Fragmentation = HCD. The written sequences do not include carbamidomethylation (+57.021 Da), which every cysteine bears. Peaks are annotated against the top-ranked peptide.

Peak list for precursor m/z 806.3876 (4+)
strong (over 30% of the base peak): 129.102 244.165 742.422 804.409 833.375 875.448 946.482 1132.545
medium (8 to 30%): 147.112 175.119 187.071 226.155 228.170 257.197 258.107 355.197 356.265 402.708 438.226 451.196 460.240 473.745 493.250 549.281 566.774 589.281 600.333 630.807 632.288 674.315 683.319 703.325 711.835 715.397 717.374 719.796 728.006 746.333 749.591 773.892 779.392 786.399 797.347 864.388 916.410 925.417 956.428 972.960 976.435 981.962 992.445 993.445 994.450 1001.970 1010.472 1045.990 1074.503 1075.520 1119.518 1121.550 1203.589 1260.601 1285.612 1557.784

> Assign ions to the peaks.
y1+ +K = 147.112, y2+ +P = 244.165, y4+ +SE = 460.240, y5+ +E = 589.281, y6+ +K = 717.374, y7+ +S = 804.409, y7++ = 402.708, y8+ +A = 875.448, y8++ = 438.226, y9+ +A = 946.482, y9++ = 473.745, y10+ +E = 1075.520, y11+ +G = 1132.545, y11++ = 566.774, y12+ +A = 1203.589, y13+ +G = 1260.601, y13++ = 630.807, y16+ +PSL = 1557.784, y16++ = 779.392, y23++ = 1119.518, y30+++ = 956.428, b2+ +VK = 228.170, b3+ +K = 356.265, b5+ +DE = 600.333, b7+ +GE = 786.399, b10++ +GAA = 493.250, b14+ = 1285.612, b15++ +H = 711.835, b20++ = 981.962, b23++ +GAG = 1074.503, y1-H2O+ = 129.102, y2-H2O+ = 226.155, y3-H2O+ = 355.197, b15-NH3++ = 703.325, b20-H2O++ = 972.960, b21-NH3++ = 1001.970, internal EG = 187.071, internal KK = 257.197, internal EGA = 258.107

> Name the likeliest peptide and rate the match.
VKKDEGEGAAGAGDHKDPSLGAGEAASKESEPK (fairly confident, 90%)

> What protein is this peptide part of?
A-kinase anchor protein 12 (AKAP12, Q02952), residues 201 to 233.